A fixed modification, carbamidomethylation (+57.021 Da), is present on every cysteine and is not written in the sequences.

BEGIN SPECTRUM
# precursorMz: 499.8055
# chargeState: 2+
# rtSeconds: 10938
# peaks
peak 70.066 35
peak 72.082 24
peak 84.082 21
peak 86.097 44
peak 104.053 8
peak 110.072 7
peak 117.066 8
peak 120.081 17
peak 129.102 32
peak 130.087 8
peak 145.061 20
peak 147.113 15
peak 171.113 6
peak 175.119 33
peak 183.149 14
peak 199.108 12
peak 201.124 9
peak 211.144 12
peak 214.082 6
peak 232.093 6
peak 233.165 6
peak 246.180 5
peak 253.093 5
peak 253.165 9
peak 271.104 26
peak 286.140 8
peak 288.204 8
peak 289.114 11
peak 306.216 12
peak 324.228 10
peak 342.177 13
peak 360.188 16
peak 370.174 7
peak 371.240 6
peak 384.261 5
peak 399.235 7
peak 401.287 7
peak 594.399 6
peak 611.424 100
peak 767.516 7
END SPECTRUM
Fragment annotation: 175.119 = y1 +R, 288.204 = y2 +L, 401.287 = y3 +L, 611.424 = y5 +PI, 306.216 = y5²⁺, 767.516 = y7 +GV, 384.261 = y7²⁺, 145.061 = b2 +SG, 232.093 = b3 +S, 289.114 = b4 +G, 594.399 = y5-NH3, 214.082 = b3-H2O, 271.104 = b4-H2O, 370.174 = b5-H2O, 117.066 = a2, 183.149 = PI-CO internal, 211.144 = PI internal, 324.228 = PIL internal, 70.066 = immonium P, 72.082 = immonium V, 86.097 = immonium L/I
Suggested sequence: SGSGVPILLR (prob. 99%)
PTMs: none
Monoisotopic mass: 997.5920 Da
Mass error: +4.4 ppm
Share of listed intensity explained: 66%
Bond coverage: 7 of 9
Protein: Metallo-beta-lactamase domain-containing protein (ETHE1, A0ABI7Z1N7)
Residues: 17-26

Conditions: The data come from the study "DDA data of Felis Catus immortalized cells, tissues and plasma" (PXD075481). The sample comes from Felis catus. Tissue homogenized in 8 M urea, reduced (TCEP), alkylated (iodoacetamide), trypsin digested, C18 cleaned; nanoLC DDA on Q Exactive HF, mostly 4 h gradients, three replicate runs per tissue. Experimental condition: material: brain tissue; health: healthy. Enzyme: trypsin. MS/MS on Q Exactive HF, fragmentation by HCD.